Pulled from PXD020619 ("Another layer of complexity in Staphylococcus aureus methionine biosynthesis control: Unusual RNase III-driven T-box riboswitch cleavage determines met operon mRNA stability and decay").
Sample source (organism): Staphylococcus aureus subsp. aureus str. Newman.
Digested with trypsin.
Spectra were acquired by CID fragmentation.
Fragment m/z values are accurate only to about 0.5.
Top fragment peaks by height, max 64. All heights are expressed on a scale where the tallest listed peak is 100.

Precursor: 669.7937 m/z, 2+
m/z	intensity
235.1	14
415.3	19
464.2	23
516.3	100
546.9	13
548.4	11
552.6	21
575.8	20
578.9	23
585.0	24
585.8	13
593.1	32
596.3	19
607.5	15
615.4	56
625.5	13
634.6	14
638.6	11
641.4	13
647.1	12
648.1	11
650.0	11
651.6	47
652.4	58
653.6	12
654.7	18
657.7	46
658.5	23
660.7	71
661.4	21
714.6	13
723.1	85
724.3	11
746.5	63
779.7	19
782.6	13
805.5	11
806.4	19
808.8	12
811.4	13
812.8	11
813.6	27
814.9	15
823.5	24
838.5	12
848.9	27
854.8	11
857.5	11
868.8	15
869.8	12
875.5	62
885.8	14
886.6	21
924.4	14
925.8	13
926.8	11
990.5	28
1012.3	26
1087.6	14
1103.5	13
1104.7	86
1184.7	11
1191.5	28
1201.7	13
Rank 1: FSNDEMVTMEK(+8.01) (99%)
Modifications: a heavy SILAC label on K11; Formula: C49[13C]6H87N11[15N]2O21S2; Precursor mass error: +0.4 ppm; Explained intensity: 41%; Protein match: Peptidyl-tRNA hydrolase (pth, A6QEF5); Position in protein: 150-160; Organism: Staphylococcus aureus; Measured neutral mass: 1337.573 Da
Ions assigned:
y3	415.3
y4	516.3
y5	615.4
y6	746.5
y7	875.5
y8	990.5
y9	1104.7
y10	1191.5
y10 2+	596.3
b2	235.1
b4	464.2
b7	823.5
b8	924.4
b10	1184.7
b7-NH3	806.4
precursor-H2O 2+	660.7